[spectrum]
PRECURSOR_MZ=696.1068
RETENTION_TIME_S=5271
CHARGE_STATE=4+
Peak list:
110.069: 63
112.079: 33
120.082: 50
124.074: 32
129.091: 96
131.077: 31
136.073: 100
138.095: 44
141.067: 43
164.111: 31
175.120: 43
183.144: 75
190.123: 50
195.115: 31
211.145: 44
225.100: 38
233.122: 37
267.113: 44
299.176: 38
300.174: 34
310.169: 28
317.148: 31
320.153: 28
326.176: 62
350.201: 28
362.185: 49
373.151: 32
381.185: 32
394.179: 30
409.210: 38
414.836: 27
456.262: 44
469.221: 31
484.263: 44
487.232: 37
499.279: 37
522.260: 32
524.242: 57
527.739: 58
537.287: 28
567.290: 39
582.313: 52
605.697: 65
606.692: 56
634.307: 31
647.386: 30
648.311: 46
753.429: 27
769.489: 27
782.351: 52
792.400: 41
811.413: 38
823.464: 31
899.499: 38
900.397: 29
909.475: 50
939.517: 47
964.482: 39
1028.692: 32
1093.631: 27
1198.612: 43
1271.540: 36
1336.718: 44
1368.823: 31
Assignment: MLSHIIDVLADPIDGTPLVGAEDFSR
Probability correct: 0.60
Neutral mass: 2780.398 Da
Identified fragments: 175.120 (y1) | 524.242 (y4) | 469.221 (b4) | 582.313 (b5) | 909.475 (b8) | 792.400 (b7-H2O) | 110.069 (immonium H) | 120.082 (immonium F)

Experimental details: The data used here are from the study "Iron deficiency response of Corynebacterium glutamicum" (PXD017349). The origin of the sample is Corynebacterium glutamicum ATCC 13032. Cells disrupted by bead beating; soluble proteins digested in solution with trypsin; ultrafiltered through a 10 kDa filter; nanoLC-MS/MS shotgun (DDA) and SWATH-MS on a TripleTOF 6600. Experimental condition: strain: ATCC 13032; genotype: wild type; material: cells; medium: glucose minimal medium; time: late exponential phase; treatment: regular iron; dose: 36 µM iron. Protein digestion was performed with trypsin. The instrument in this experiment was TripleTOF 6600.